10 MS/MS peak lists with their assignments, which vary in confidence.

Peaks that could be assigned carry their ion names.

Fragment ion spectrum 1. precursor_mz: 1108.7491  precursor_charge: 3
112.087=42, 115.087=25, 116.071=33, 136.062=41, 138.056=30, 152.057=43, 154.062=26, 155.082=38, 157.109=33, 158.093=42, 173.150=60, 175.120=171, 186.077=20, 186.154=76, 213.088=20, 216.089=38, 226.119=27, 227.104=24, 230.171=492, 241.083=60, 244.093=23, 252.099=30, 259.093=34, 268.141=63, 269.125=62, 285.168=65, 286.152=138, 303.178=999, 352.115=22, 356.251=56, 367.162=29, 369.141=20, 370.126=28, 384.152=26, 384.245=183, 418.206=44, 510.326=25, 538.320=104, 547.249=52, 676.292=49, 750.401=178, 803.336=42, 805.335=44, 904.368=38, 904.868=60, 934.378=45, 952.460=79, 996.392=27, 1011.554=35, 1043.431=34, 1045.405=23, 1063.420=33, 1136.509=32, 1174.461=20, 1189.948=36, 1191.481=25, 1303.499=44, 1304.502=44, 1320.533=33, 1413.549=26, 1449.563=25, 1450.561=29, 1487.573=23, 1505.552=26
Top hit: unknown

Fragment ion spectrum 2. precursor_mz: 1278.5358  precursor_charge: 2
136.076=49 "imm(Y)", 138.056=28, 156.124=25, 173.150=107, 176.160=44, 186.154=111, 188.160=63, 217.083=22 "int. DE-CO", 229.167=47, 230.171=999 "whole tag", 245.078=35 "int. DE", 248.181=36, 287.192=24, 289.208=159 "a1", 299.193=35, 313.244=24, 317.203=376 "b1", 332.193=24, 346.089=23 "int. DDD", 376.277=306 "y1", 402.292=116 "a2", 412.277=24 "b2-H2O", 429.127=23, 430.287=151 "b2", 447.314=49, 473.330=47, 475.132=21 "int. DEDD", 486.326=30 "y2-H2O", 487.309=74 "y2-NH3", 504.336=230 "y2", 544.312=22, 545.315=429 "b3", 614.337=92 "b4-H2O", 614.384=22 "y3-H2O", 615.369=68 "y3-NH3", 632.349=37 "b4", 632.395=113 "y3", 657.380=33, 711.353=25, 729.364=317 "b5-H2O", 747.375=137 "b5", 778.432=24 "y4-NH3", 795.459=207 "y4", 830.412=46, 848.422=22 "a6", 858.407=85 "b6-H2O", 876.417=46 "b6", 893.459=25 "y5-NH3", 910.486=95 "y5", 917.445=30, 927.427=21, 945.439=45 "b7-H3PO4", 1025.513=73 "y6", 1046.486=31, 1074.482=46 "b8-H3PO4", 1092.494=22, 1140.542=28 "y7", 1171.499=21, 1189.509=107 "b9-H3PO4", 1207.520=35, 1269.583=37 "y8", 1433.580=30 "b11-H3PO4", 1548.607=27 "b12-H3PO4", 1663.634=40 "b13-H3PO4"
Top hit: (+229.16)-SLDSDES(+79.97)EDEDDDYQQK(+229.16)
Conf.: 99%

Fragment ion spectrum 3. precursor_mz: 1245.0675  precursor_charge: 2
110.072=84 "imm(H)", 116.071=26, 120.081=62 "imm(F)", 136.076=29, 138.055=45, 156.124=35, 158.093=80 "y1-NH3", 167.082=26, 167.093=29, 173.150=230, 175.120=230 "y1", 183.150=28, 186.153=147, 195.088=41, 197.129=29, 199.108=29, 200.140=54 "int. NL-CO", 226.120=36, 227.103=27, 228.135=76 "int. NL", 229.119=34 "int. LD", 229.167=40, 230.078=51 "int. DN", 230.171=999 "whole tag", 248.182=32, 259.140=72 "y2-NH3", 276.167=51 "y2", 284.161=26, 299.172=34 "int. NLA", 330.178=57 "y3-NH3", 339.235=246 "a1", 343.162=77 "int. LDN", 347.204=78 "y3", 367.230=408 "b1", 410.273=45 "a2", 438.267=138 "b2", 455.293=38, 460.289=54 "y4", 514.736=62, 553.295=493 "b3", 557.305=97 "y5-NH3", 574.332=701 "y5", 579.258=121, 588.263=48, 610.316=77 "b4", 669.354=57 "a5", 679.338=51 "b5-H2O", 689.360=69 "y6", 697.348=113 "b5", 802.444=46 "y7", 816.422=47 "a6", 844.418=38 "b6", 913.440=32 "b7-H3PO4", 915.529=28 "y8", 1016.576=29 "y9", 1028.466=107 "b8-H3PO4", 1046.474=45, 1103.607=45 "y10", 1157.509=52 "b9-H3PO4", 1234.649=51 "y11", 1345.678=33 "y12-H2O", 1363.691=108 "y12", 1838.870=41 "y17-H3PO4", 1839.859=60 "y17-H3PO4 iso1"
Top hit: (+229.16)-HADGSFS(+79.97)DEMSTILDNLATR
Conf.: 98%

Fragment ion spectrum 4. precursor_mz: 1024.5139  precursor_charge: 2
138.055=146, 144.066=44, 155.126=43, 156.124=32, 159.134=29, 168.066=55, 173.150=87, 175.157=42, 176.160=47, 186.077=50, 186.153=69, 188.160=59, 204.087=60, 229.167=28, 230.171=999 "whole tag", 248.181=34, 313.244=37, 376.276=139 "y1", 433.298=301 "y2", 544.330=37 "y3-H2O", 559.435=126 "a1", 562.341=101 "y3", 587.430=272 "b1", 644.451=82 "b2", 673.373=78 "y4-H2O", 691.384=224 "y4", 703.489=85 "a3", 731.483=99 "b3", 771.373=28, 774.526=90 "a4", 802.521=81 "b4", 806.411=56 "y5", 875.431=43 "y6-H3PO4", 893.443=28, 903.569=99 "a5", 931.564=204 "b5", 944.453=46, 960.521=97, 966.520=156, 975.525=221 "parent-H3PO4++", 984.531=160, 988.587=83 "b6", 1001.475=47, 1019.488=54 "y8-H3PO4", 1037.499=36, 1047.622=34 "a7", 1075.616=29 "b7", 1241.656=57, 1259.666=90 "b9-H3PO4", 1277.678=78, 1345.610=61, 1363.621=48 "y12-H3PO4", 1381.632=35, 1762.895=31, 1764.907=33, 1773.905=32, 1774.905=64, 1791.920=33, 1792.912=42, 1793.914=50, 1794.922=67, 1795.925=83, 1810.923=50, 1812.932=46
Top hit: (+229.16)-K(+229.16)GSAEGSS(+79.97)DEEGK(+229.16)
Conf.: 80%
Lower-ranked matches: (+229.16)-K(+229.16)GSAEGS(+79.97)SDEEGK(+229.16) (20%)

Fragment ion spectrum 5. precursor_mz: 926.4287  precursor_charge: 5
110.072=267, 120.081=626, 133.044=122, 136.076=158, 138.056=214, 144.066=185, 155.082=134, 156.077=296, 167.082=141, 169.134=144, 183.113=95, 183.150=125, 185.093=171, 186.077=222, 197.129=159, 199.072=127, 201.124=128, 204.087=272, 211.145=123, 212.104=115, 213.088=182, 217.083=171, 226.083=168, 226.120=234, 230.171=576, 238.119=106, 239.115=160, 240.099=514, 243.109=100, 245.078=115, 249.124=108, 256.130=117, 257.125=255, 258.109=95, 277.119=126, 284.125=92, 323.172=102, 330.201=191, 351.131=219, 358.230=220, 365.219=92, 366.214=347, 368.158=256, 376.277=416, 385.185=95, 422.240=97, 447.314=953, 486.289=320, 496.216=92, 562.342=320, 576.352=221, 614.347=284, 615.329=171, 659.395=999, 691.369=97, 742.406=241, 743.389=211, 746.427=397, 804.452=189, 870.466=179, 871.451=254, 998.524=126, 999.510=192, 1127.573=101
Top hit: unidentified

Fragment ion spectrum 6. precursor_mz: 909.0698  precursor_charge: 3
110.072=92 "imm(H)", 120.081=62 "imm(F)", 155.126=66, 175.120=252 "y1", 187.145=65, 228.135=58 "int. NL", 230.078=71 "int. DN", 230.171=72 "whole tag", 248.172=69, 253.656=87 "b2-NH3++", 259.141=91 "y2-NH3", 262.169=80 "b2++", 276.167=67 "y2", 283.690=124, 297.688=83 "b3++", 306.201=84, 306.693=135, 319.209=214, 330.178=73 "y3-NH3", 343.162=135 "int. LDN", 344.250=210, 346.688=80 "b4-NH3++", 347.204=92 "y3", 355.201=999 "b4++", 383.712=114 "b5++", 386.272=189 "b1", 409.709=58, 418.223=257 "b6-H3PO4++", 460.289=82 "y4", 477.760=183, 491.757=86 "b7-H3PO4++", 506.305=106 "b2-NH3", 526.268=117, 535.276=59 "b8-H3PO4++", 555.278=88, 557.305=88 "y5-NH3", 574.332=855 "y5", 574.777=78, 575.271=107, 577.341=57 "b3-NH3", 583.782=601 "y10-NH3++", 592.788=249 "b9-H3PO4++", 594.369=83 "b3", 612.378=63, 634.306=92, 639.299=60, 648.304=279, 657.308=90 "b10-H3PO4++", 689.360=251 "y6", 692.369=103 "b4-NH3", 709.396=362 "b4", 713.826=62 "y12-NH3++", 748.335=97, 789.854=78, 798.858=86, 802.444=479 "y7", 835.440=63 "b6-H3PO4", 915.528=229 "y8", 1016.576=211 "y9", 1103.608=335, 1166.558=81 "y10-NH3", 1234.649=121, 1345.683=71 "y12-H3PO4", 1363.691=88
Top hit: (+229.16)-RHADGS(+79.97)FSDEMS(+79.97)TILDNLATR
Conf.: 60%
Lower-ranked matches: (+229.16)-RHADGS(+79.97)FS(+79.97)DEMSTILDNLATR (35%)

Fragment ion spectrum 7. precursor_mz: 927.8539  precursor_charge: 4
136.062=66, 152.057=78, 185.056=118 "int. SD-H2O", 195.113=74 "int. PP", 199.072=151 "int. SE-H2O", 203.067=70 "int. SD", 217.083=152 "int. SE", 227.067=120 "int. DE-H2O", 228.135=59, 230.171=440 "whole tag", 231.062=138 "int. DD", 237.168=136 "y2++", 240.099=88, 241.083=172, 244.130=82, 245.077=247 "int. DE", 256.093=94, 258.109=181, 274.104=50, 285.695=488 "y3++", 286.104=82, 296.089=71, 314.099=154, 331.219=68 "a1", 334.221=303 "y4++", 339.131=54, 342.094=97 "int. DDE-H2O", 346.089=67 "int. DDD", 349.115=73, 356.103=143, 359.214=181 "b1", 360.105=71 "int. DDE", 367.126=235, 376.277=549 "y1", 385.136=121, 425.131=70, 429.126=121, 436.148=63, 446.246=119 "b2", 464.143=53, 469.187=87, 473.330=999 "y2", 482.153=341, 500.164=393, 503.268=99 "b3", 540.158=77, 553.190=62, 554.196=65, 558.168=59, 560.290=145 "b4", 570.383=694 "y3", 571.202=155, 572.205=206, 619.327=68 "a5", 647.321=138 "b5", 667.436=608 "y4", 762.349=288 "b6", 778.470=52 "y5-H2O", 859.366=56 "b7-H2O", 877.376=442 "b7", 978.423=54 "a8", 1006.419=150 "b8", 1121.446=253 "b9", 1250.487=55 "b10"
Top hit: (+229.16)-ESGGSDDEDEDDDDDES(+79.97)SEDSEDEEPPPK(+229.16)
Conf.: 35%
Lower-ranked matches: (+229.16)-ESGGSDDEDEDDDDDESS(+79.97)EDSEDEEPPPK(+229.16) (35%); (+229.16)-ESGGSDDEDEDDDDDESSEDS(+79.97)EDEEPPPK(+229.16) (30%)

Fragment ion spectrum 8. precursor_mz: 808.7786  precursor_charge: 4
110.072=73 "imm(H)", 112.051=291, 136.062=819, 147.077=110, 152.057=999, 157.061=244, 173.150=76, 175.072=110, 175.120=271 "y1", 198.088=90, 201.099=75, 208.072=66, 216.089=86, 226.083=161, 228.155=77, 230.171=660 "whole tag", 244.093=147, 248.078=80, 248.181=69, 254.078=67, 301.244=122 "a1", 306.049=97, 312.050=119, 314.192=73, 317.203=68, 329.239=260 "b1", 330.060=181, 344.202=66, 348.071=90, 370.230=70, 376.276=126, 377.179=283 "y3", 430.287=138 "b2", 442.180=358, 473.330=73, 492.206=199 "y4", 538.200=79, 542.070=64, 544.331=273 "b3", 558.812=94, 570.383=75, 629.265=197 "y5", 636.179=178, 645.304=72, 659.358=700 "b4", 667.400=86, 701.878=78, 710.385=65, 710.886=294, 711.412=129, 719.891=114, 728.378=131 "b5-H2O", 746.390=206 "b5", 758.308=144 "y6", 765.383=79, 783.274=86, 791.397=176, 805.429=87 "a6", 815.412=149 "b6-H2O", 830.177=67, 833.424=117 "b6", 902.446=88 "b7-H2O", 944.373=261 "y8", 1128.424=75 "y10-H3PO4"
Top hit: (+229.16)-VTNDSSSSS(+79.97)SSSSSDS(+79.97)DS(+79.97)DGEEHDSDR
Conf.: 15%
Lower-ranked matches: (+229.16)-VTNDSSSSS(+79.97)SSSSS(+79.97)DSDS(+79.97)DGEEHDSDR (15%); (+229.16)-VTNDSSS(+79.97)SS(+79.97)SSSSSDSDS(+79.97)DGEEHDSDR (10%); (+229.16)-VTNDSSSSS(+79.97)S(+79.97)SSSSDSDS(+79.97)DGEEHDSDR (10%)

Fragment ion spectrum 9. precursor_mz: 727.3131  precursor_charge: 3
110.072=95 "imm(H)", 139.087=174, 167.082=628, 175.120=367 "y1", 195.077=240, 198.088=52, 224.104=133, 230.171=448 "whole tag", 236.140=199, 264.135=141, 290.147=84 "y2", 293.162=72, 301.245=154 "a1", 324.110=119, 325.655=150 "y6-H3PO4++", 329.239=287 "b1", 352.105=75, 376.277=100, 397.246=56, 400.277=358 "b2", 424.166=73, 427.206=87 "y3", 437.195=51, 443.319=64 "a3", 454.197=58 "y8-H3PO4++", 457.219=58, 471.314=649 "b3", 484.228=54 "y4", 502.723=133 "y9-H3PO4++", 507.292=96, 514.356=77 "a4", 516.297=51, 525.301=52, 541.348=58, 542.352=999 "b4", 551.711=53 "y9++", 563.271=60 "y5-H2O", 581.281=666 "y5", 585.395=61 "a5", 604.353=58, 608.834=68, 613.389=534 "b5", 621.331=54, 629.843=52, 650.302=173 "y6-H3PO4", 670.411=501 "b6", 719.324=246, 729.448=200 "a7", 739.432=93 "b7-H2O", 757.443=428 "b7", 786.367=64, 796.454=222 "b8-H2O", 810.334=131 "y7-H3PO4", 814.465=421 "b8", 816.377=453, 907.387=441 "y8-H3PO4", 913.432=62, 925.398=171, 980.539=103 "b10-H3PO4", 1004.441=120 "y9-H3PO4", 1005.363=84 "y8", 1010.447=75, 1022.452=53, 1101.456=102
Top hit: (+229.16)-VAAAAGSGPS(+79.97)PPC(+57.02)S(+79.97)PGHDR
Conf.: 99%

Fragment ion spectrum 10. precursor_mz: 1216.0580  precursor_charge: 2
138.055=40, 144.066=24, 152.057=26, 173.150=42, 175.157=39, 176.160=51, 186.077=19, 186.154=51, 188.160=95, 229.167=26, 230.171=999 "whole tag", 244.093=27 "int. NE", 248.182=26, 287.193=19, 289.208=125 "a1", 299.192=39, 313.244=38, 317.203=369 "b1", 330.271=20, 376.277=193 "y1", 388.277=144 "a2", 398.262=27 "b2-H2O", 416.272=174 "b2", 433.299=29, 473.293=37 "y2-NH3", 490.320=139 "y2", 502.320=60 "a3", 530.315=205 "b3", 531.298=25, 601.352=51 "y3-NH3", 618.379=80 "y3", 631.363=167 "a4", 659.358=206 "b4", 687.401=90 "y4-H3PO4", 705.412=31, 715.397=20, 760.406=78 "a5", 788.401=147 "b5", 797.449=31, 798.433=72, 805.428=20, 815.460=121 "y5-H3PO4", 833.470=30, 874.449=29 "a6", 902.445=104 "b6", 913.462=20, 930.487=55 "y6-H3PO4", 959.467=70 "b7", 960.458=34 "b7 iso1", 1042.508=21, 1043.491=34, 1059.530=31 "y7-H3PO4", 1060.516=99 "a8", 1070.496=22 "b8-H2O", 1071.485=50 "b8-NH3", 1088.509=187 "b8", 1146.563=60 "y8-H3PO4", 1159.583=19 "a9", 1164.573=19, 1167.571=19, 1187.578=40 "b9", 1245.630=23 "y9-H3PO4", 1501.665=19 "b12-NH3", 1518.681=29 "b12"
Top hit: (+229.16)-SVNEENGEVSEDQS(+79.97)QNK(+229.16)
Conf.: 98%

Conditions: The biological material was derived from Mus musculus.